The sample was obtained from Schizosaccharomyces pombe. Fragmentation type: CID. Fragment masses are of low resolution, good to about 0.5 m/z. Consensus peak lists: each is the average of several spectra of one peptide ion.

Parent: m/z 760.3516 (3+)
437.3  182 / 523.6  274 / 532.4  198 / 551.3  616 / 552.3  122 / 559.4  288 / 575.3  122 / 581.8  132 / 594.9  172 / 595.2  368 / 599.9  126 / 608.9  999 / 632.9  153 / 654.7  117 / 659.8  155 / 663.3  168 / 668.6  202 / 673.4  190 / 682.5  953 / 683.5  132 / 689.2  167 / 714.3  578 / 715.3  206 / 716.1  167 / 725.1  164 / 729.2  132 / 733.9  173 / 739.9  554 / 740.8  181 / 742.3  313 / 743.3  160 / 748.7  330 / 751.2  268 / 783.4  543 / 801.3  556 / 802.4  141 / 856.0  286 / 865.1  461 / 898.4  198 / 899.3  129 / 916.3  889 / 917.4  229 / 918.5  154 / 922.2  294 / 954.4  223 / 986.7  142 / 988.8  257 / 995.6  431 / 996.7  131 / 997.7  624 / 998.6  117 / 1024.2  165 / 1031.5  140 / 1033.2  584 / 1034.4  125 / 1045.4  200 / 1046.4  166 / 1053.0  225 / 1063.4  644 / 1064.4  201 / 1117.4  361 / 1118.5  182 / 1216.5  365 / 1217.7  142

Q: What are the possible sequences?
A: DVAPTFHSVYVFDSYNFDR 0.99

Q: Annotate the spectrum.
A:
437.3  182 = y(3) / 523.6  274 = n/a / 532.4  198 = y(8)^2+ / 551.3  616 = y(4) / 552.3  122 = y(4) isotope / 559.4  288 = b(10)^2+ / 575.3  122 = n/a / 581.8  132 = y(9)^2+ / 594.9  172 = n/a / 595.2  368 = n/a / 599.9  126 = n/a / 608.9  999 = b(11)^2+ / 632.9  153 = n/a / 654.7  117 = n/a / 659.8  155 = n/a / 663.3  168 = y(10)^2+ / 668.6  202 = n/a / 673.4  190 = b(12)-H2O^2+ / 682.5  953 = b(12)^2+ / 683.5  132 = n/a / 689.2  167 = n/a / 714.3  578 = y(5) / 715.3  206 = y(5) isotope / 716.1  167 = n/a / 725.1  164 = n/a / 729.2  132 = n/a / 733.9  173 = n/a / 739.9  554 = b(13)^2+ / 740.8  181 = n/a / 742.3  313 = n/a / 743.3  160 = n/a / 748.7  330 = n/a / 751.2  268 = n/a / 783.4  543 = b(14)^2+ / 801.3  556 = y(6) / 802.4  141 = y(6) isotope / 856.0  286 = b(15)-H2O^2+ / 865.1  461 = b(15)^2+ / 898.4  198 = y(14)^2+ or y(7)-H2O / 899.3  129 = n/a / 916.3  889 = y(7) / 917.4  229 = y(7) isotope / 918.5  154 = n/a / 922.2  294 = b(16)^2+ / 954.4  223 = b(9) / 986.7  142 = n/a / 988.8  257 = n/a / 995.6  431 = b(17)^2+ / 996.7  131 = n/a / 997.7  624 = y(16)^2+ / 998.6  117 = n/a / 1024.2  165 = n/a / 1031.5  140 = n/a / 1033.2  584 = y(17)^2+ / 1034.4  125 = n/a / 1045.4  200 = y(8)-H2O / 1046.4  166 = n/a / 1053.0  225 = b(18)^2+ / 1063.4  644 = y(8) / 1064.4  201 = y(8) isotope / 1117.4  361 = b(10) / 1118.5  182 = b(10) isotope / 1216.5  365 = b(11) / 1217.7  142 = b(11) isotope

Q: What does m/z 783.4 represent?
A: That's b(14)^2+ at m/z 783.4, in other words the first 14 residues (DVAPTFHSVYVFDS), charge 2+.